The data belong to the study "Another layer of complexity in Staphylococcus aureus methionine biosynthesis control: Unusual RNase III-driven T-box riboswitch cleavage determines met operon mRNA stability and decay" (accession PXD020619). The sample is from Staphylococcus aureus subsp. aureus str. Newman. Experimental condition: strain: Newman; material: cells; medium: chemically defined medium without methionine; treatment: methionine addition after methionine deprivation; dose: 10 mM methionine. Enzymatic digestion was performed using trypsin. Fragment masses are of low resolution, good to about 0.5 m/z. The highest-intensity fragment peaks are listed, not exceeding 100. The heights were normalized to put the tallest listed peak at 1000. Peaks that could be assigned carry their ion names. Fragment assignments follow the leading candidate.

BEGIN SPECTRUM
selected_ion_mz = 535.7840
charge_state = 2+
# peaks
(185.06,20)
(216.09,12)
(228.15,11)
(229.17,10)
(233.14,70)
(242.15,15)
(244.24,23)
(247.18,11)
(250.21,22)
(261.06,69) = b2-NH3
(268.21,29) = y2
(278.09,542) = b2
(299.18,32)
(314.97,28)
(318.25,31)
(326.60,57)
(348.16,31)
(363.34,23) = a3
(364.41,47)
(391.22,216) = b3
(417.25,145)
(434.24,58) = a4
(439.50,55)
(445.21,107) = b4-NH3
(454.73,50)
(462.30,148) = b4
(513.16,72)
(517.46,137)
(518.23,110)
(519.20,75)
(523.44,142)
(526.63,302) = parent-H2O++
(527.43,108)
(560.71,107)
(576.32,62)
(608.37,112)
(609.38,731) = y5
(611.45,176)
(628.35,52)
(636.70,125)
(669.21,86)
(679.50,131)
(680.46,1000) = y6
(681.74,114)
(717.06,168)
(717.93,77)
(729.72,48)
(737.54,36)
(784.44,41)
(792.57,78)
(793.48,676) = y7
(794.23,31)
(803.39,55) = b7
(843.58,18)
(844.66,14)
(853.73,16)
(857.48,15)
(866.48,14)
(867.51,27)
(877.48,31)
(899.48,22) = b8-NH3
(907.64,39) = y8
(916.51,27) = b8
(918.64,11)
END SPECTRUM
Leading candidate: YNIAPDELK[Label:13C(6)15N(2)] (0.99)
Error: -0.1 ppm
Matched intensity: 58%
Bond coverage: 6 of 8
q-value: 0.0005
Taxon: Staphylococcus aureus
Precursor neutral mass: 1069.553 Da
Residues the ladder does not order: P5-E7